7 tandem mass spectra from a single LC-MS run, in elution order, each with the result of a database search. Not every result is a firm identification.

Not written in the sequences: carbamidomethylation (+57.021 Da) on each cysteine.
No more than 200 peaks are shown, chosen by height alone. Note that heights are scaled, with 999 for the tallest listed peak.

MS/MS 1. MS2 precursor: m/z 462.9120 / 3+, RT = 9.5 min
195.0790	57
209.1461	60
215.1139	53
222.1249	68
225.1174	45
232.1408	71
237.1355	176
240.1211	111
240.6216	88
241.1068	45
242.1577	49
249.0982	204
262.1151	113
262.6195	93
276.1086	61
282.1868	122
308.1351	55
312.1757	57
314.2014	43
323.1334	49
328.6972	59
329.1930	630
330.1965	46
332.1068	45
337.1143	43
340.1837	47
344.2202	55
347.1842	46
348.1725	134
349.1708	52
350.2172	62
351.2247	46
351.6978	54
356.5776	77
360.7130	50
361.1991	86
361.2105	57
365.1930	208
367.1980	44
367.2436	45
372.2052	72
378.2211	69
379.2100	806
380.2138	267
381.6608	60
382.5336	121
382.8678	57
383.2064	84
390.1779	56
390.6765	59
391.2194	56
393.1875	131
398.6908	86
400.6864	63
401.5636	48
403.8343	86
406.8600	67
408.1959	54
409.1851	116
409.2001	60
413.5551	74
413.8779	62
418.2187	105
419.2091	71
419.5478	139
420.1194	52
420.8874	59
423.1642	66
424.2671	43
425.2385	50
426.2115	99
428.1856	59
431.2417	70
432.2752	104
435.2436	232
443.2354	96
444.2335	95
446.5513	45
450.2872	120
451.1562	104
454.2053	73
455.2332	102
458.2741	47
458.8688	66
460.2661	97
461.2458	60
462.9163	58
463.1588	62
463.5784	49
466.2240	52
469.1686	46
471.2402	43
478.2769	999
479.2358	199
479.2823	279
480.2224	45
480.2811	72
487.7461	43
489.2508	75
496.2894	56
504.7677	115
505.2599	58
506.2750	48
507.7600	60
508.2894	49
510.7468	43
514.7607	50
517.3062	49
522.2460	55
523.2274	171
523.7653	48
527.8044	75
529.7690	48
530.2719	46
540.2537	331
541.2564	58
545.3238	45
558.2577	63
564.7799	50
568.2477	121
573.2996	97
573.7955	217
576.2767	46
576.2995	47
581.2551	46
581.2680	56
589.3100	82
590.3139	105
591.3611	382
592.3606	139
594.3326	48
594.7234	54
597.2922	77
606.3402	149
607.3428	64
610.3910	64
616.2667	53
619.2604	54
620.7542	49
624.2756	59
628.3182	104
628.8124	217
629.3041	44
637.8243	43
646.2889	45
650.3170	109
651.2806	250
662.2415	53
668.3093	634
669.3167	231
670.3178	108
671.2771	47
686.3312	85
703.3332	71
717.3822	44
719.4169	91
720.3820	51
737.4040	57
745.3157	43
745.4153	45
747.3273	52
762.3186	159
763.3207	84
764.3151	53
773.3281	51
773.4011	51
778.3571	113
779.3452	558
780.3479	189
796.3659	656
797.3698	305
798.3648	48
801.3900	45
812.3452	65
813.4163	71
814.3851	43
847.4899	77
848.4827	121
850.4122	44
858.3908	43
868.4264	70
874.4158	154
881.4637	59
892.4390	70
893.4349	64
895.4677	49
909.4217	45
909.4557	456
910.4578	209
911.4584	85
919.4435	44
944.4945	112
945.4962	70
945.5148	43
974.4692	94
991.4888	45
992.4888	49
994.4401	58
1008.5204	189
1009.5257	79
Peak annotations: y4 (568.2477); y6 (796.3659); y6++ (398.6908); y7 (909.4557); y7++ (455.2332); y8 (1008.5204); y8++ (504.7677); b3 (379.2100); b4 (478.2769); b5 (591.3611); y6-H2O (778.3571); y6-NH3 (779.3452); y6-NH3++ (390.1779); y7-NH3 (892.4390); y8-NH3 (991.4888); b3-H2O (361.1991); b4-H2O (460.2661); b4-NH3 (461.2458); p+++ (462.9163); b3 isotope (380.2138); b4 isotope (479.2823); b4 2nd isotope (480.2811); b5 isotope (592.3606); y6-NH3 isotope (780.3479); y6 isotope (797.3698); y7-NH3 isotope (893.4349); y7 isotope (910.4578); y7 2nd isotope (911.4584); y8-NH3 isotope (992.4888); y8 isotope (1009.5257)
Suggested sequence: HLQVLDLCFNK
Posterior probability: 30%
Close rivals: none found

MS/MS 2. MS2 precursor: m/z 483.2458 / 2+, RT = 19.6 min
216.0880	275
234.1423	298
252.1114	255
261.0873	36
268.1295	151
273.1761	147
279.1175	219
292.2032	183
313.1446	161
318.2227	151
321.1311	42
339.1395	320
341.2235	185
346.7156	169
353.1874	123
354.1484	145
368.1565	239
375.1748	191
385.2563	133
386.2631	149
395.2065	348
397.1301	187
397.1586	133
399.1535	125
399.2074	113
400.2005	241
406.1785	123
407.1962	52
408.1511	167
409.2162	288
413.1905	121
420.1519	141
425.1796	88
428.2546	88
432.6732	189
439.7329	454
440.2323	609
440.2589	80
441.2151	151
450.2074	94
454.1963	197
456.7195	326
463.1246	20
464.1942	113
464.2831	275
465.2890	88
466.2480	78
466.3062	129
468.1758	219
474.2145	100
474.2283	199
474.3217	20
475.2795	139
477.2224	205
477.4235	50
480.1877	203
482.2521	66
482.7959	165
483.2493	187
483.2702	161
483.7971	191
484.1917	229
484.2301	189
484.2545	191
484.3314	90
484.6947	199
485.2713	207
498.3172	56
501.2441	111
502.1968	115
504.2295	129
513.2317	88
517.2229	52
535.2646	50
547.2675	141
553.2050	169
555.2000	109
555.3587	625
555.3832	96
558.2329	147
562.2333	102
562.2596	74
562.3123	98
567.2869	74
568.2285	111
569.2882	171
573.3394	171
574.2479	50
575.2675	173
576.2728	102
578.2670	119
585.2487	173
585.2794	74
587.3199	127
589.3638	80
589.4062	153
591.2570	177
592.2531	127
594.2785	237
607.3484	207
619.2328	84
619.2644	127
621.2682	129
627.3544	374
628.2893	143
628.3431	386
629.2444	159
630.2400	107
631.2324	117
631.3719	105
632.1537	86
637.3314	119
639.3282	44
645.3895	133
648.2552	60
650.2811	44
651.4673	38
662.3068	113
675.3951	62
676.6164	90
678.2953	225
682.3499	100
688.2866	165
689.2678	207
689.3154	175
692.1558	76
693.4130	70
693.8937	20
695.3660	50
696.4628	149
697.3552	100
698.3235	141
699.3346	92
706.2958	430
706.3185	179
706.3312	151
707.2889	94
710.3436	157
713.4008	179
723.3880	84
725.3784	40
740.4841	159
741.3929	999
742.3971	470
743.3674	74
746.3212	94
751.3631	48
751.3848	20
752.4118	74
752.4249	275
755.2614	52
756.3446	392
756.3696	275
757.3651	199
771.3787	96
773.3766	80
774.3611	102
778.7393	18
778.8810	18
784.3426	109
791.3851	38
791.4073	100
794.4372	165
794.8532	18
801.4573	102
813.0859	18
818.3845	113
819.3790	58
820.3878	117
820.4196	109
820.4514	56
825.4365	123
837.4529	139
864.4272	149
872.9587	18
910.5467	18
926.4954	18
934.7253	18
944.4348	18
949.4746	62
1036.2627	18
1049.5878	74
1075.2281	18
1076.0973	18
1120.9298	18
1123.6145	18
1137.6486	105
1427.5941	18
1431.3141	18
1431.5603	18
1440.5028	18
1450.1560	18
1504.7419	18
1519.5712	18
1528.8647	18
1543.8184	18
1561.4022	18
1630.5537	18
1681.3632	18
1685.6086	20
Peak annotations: y4 (464.2831); y5 (627.3544); y6 (741.3929); y7++ (439.7329); b3 (339.1395); b4 (502.1968); b6 (706.2958); b3-H2O (321.1311); b6-H2O (688.2866); b6-NH3 (689.2678); a6 (678.2953); p++ (483.2493); y4 isotope (465.2890); y6 isotope (742.3971)
Suggested sequence: SHNYFGLK
Posterior probability: 65%
Close rivals: none found

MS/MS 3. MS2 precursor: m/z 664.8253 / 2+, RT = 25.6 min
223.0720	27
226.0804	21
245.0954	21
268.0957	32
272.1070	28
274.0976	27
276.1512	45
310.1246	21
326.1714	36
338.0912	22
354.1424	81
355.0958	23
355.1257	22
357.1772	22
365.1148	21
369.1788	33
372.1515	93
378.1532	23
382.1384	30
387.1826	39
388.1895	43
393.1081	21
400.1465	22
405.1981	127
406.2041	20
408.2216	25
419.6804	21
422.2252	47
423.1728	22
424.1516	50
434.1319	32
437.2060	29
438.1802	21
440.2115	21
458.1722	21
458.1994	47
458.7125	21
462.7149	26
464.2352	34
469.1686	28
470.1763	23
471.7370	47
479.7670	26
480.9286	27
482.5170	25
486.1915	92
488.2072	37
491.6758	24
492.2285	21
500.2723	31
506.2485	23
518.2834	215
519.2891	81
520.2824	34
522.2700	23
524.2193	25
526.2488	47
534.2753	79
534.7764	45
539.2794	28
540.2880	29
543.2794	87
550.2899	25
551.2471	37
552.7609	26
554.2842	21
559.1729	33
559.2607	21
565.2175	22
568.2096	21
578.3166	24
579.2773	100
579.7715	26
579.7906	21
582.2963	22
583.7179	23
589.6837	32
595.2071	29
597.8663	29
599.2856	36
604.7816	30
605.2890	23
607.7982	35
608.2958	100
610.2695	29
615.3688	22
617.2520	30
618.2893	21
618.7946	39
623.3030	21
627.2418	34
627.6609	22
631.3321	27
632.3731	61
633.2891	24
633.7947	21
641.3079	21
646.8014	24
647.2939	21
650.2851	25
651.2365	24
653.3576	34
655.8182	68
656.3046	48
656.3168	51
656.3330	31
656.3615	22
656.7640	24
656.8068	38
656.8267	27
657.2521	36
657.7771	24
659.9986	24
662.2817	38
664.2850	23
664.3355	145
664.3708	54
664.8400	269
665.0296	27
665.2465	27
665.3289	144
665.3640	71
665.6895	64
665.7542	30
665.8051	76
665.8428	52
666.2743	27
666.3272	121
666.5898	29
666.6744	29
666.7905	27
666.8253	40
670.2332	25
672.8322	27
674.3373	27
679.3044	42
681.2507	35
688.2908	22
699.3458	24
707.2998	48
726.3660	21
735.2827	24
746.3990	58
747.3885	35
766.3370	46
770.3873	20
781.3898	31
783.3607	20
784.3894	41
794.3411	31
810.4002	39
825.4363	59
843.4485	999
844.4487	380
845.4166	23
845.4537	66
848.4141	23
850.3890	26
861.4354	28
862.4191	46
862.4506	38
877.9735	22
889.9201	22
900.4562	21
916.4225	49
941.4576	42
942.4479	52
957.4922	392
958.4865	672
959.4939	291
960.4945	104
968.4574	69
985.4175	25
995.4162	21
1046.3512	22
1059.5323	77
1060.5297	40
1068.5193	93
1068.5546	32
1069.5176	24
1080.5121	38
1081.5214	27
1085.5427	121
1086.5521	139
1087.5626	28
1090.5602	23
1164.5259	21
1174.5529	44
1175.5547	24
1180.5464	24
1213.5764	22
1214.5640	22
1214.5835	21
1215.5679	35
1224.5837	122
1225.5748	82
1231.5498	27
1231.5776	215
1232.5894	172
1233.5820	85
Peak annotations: y2 (276.1512); y3 (405.1981); y4 (518.2834); y6 (746.3990); y7 (843.4485); y7++ (422.2252); y8 (957.4922); y9 (1085.5427); y9++ (543.2794); y10++ (607.7982); b3 (372.1515); b4 (486.1915); y3-H2O (387.1826); y4-H2O (500.2723); y7-H2O (825.4363); y9-NH3 (1068.5193); y9-H2O++ (534.2753); y10-NH3++ (599.2856); b2-H2O (226.0804); b3-H2O (354.1424); b3-NH3 (355.1257); b4-NH3 (469.1686); b6-NH3 (681.2507); b7-NH3 (794.3411); b10-H2O (1164.5259); a4 (458.1994); p-H2O++ (655.8182); p-NH3++ (656.3046); int. PDI (326.1714); int. NPDI (440.2115); y3 isotope (406.2041); y4 isotope (519.2891); y9-H2O++ isotope (534.7764); p-H2O++ isotope (656.3168); y7 isotope (844.4487); y7 2nd isotope (845.4537); y9-NH3 isotope (1069.5176); y9 isotope (1086.5521); y9 2nd isotope (1087.5626)
Suggested sequence: NEQNPDIIEEK
Posterior probability: 99%
Close rivals: none found

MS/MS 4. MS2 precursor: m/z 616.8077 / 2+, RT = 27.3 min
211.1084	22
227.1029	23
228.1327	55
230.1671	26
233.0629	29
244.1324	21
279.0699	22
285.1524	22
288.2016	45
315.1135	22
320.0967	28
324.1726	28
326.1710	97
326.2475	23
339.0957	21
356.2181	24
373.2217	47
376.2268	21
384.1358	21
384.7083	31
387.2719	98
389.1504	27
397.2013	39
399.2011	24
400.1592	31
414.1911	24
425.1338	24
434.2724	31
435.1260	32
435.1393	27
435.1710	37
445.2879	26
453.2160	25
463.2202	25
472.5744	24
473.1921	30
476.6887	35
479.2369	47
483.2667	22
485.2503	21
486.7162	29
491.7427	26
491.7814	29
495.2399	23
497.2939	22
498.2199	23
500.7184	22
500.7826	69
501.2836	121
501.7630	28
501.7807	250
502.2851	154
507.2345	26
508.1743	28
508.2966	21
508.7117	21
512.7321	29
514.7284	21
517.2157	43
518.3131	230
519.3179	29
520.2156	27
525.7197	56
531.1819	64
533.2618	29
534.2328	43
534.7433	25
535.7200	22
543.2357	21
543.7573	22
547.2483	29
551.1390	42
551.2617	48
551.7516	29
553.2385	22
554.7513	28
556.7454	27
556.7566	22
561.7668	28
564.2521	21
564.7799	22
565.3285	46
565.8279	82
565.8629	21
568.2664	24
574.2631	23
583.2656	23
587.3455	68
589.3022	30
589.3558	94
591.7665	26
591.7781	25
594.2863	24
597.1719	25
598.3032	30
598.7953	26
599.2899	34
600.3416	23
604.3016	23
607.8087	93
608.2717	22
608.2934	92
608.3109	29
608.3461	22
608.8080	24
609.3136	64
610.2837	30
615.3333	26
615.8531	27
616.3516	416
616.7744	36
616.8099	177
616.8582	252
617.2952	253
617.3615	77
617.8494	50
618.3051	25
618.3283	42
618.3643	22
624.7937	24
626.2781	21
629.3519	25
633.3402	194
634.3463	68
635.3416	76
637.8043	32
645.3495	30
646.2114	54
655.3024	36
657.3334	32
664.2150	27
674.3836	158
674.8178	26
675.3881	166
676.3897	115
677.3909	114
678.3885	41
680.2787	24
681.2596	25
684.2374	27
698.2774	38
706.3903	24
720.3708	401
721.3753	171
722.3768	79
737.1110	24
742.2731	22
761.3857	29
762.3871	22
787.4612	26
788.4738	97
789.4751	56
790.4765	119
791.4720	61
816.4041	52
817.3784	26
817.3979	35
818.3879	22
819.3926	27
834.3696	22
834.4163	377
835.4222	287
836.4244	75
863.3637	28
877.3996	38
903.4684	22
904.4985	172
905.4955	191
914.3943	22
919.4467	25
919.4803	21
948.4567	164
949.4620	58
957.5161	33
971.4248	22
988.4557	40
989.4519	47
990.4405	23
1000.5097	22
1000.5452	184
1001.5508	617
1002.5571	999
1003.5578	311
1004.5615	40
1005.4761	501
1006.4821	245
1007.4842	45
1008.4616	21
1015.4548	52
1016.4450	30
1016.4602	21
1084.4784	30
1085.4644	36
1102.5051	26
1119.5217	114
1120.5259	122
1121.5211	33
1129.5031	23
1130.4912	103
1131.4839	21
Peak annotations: y2 (288.2016); y3 (387.2719); y4 (518.3131); y5 (633.3402); y6 (720.3708); y7 (834.4163); y8 (948.4567); b3 (285.1524); b4 (399.2011); y4-NH3 (501.2836); y7-H2O (816.4041); b7-NH3 (698.2774); p-NH3++ (608.2934); p++ (616.8099); y4 isotope (519.3179); y5 isotope (634.3463); y6 isotope (721.3753); y6 2nd isotope (722.3768); y7 isotope (835.4222); y7 2nd isotope (836.4244); y8 isotope (949.4620)
Suggested sequence: VNANNSDMVLR
Posterior probability: 99%
Close rivals: none found

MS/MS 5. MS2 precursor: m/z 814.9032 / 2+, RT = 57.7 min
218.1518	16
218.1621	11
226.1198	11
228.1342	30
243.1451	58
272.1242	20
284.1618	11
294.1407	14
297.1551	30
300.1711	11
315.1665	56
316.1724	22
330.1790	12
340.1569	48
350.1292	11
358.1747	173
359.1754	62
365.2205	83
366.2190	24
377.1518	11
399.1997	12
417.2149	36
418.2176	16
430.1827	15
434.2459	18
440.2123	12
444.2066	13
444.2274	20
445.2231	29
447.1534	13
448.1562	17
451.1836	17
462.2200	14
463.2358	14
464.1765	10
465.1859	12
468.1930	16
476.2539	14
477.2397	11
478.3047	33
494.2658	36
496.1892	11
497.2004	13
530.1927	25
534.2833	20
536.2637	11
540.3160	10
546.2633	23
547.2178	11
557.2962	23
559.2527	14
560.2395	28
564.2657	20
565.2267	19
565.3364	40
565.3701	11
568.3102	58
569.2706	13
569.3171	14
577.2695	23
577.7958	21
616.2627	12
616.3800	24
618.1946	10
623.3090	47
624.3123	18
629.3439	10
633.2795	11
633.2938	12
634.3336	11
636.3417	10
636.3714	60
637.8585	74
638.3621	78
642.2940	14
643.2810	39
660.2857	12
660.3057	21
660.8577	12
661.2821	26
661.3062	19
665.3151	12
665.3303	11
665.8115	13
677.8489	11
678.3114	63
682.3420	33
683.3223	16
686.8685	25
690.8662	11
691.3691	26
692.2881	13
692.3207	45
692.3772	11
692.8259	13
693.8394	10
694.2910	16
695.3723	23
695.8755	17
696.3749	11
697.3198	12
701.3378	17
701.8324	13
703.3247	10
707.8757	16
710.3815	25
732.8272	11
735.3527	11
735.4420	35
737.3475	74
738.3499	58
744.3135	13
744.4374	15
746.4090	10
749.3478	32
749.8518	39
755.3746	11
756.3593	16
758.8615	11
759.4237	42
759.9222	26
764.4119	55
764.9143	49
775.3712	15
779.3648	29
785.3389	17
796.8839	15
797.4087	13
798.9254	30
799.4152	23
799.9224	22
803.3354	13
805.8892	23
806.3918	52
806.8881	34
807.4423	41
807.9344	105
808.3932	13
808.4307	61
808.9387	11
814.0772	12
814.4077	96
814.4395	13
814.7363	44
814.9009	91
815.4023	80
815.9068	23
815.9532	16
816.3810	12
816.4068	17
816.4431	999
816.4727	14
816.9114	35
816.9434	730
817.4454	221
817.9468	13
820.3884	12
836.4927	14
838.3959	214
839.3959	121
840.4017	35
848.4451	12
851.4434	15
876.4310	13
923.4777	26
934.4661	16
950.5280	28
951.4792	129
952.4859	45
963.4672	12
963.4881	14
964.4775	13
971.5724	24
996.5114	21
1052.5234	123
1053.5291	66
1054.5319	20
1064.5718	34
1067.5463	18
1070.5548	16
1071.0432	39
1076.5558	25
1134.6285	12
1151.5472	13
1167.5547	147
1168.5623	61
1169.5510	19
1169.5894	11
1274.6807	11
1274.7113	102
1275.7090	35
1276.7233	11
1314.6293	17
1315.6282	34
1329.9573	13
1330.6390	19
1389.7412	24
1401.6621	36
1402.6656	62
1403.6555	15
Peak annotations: -
Suggested sequence: no peptide assigned

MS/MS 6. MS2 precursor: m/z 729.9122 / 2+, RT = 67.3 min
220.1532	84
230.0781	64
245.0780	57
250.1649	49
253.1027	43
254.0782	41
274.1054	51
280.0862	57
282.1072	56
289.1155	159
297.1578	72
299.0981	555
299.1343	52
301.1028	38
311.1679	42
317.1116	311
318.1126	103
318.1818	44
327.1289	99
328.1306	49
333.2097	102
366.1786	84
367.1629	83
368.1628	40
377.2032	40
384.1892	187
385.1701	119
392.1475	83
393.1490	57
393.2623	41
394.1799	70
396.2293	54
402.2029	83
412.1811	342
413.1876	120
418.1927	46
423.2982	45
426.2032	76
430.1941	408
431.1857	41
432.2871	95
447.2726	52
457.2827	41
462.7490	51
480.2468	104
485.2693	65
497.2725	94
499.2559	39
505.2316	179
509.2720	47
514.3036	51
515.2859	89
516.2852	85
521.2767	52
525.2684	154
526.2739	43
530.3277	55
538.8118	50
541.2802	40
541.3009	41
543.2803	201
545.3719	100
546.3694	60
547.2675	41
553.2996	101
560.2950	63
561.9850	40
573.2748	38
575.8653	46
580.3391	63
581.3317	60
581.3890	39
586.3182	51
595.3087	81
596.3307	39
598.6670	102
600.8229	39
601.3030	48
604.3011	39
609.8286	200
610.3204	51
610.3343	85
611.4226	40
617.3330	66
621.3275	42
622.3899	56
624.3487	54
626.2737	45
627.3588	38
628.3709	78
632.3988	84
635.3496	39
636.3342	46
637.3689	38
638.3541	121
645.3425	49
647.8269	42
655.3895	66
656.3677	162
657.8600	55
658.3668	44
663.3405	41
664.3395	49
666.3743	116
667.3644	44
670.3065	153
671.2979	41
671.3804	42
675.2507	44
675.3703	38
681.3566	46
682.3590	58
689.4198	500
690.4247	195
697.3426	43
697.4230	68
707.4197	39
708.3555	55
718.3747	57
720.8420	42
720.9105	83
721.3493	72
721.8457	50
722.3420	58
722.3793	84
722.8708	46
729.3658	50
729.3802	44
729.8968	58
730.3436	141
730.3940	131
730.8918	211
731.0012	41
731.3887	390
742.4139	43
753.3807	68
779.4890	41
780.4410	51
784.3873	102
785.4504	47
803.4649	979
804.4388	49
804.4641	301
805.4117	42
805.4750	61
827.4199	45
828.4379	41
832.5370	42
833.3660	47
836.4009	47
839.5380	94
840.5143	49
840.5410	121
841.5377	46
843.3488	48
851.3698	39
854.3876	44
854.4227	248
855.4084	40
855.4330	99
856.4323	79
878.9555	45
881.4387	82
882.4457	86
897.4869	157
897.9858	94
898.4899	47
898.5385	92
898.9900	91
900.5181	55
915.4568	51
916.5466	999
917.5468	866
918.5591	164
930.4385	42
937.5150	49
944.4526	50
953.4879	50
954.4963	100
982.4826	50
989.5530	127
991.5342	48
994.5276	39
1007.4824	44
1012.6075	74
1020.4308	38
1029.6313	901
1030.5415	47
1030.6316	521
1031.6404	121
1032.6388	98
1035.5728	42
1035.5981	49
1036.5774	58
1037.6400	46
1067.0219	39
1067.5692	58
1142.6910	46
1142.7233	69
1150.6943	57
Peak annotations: -
Suggested sequence: unassigned

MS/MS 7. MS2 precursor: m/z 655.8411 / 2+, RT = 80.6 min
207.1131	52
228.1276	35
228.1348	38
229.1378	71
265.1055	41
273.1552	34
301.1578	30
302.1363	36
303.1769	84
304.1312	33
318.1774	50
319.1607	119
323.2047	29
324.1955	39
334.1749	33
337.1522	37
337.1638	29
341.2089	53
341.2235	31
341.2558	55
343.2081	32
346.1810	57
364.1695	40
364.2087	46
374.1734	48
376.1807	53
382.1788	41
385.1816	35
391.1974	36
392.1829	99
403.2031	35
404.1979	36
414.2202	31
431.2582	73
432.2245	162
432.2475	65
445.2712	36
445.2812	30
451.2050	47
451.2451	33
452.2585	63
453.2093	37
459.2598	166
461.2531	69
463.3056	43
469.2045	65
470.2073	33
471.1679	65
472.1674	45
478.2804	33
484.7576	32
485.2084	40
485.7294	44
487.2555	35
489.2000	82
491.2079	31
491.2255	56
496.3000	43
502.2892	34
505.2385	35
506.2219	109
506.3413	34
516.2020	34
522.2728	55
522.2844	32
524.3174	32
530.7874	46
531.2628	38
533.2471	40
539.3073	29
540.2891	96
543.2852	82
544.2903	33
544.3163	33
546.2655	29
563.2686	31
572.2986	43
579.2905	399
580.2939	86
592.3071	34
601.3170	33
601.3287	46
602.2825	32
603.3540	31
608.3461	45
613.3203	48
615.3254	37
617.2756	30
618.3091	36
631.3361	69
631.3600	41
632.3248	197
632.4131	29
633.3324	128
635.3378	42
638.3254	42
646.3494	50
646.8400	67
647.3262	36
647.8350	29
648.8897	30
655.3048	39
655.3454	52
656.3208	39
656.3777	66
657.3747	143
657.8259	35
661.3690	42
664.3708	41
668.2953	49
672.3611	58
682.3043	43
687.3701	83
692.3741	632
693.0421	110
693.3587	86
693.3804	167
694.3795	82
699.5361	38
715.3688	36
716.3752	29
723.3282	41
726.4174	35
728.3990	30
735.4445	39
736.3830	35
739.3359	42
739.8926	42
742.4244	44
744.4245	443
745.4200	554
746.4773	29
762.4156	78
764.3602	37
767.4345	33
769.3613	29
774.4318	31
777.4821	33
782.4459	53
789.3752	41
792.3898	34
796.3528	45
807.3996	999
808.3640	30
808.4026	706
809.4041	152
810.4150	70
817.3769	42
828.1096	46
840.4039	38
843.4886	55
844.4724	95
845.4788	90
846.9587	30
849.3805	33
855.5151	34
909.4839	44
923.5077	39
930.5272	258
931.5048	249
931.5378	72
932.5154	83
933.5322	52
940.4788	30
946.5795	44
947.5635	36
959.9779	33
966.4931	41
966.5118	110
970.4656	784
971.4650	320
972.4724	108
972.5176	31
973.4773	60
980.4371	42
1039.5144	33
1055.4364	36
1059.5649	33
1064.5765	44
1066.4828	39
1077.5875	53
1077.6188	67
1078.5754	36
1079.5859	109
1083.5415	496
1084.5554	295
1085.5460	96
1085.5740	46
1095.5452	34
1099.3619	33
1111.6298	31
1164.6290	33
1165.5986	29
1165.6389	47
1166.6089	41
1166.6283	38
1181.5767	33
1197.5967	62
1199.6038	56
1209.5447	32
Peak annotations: y2 (303.1769); y3 (432.2245); y4 (579.2905); y5 (692.3741); y6 (807.3996); y6++ (404.1979); y7 (970.4656); y7++ (485.7294); y8 (1083.5415); y9 (1197.5967); b2 (228.1348); b3 (341.2235); b3-H2O (323.2047); b3-NH3 (324.1955); b4-NH3 (487.2555); b5-NH3 (602.2825); b6-NH3 (715.3688); p-H2O++ (646.8400); p-NH3++ (647.3262); int. NLY (391.1974); int. LYD (392.1829); int. NLYD (506.2219); y4 isotope (580.2939); y5 isotope (693.3804); y5 2nd isotope (694.3795); b6-NH3 isotope (716.3752); y6 isotope (808.4026); y6 2nd isotope (809.4041); y7 isotope (971.4650); y7 2nd isotope (972.4724); y7 3rd isotope (973.4773)
Suggested sequence: INLYDLFEQR
Posterior probability: 99%
Close rivals: none found

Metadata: The sample was sourced from Adineta vaga. Recorded for this sample: material: whole animal soluble protein extract. The protease used was trypsin. Data were collected on timsTOF Pro.